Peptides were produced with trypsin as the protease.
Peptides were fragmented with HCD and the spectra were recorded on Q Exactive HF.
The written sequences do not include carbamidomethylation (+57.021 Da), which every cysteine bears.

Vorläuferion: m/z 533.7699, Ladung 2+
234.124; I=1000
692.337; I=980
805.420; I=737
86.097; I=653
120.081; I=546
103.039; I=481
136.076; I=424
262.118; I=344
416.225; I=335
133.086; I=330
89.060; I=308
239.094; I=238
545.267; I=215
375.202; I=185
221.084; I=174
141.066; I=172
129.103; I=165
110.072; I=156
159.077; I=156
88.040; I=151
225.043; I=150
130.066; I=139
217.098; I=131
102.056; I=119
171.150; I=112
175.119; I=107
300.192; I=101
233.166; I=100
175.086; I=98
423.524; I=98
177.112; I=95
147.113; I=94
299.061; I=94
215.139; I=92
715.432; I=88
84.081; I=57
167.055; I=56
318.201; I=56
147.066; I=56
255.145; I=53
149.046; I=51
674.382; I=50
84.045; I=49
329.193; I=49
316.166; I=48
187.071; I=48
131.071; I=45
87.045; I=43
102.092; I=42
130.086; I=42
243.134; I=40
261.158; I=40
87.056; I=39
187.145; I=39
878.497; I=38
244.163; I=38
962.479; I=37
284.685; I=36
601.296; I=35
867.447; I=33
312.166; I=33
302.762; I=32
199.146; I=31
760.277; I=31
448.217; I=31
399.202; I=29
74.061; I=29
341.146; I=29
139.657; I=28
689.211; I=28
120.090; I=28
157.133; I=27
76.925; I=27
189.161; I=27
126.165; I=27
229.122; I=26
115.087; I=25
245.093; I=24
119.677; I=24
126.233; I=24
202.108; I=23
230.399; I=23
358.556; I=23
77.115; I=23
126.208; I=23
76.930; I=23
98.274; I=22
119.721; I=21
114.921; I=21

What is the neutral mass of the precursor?
1065.525 Da, which is the difference m/z − 1.00728 multiplied by 2.

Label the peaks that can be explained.
y1 (175.119), y3 (329.193), y4 (416.225), y5 (545.267), y6 (692.337), y7 (805.420), b2 (262.118), b3 (375.202), y2-NH3 (255.145), y3-NH3 (312.166), y4-NH3 (399.202), b2-NH3 (245.093), a1 (87.056), a2 (234.124), internal FI-CO (233.166), internal FI (261.158), imm(E-H2O) (84.045), imm(L/I) (86.097), imm(E) (102.056), imm(F) (120.081)

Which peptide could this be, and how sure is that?
  NFIFESGPR, near certain, 99%

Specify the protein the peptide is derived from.
Protoporphyrinogen oxidase (Ppox, Q9U8D0), residues 49 to 57.

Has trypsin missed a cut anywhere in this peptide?
No missed cleavages.